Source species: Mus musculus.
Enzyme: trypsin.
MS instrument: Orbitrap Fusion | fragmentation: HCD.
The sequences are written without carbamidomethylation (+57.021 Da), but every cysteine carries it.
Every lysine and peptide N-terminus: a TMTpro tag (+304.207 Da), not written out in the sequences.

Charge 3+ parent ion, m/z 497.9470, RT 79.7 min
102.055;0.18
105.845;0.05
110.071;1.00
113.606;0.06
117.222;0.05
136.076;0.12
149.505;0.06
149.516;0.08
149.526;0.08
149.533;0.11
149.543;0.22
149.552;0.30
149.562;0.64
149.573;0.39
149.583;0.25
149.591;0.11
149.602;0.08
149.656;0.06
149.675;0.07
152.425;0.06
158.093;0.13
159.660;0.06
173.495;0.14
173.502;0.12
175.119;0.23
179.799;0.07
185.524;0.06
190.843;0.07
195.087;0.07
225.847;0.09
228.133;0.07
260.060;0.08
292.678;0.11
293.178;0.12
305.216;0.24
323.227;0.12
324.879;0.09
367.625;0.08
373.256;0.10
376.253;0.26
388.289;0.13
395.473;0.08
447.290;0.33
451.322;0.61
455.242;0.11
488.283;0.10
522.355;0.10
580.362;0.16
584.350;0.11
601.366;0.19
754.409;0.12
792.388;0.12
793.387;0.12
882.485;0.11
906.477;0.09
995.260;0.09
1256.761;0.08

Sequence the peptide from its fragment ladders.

At charge 3+, a precursor m/z of 497.9470 gives a neutral mass of 1490.819 Da.

From a start of water plus a proton (19.018), the y ions read from the C-terminal end:
y1 175.119: +156.101 = R
y3 373.256: +198.137 = tentatively V + V
y4 488.283: +115.027 = D
y5 601.366: +113.083 = L/I
y ion 882.485: +281.119 = a gap (residues unknown)
Intact peptide (MH+) less the final y ion: 609.34 = a gap (residues unknown)

b ladder, read from the N-terminal end, beginning with a proton (1.007):
b1 376.253: +375.246 = A with the terminal +304.21
b2 447.290: +71.037 = A
b ion 754.409: +307.119 = tentatively C(+57.02) + F, order unknown

b 447.290 plus y 882.485 differs from the neutral mass plus two protons by 163.06 = Y
b 754.409 plus y 882.485 differs from the neutral mass plus two protons by 144.06 = tentatively G + S, order unknown
b 754.409 plus y 601.366 differs from the neutral mass plus two protons by 137.06 = H

Together the steps give AAY<144.06>HLD<198.137>R, with each open stretch written as its mass. Any L could be I.

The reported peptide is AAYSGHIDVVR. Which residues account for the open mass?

Gap 144.06 -> SG (144.053)
Gap 198.137 -> VV (198.137)
Whole peptide: calculated 1490.817 Da, measured 1490.819.

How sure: 99%
Peaks accounted for: 110.071 [imm. H], 447.290 [b2], 376.253 [b1], 305.216 [tag ion], 175.119 [y1], 601.366 [y5], 158.093 [y1-NH3], 136.076 [imm. Y], 754.409 [b5], 292.678 [y5-NH3 2+], 882.485 [y8], 488.283 [y4], 373.256 [y3]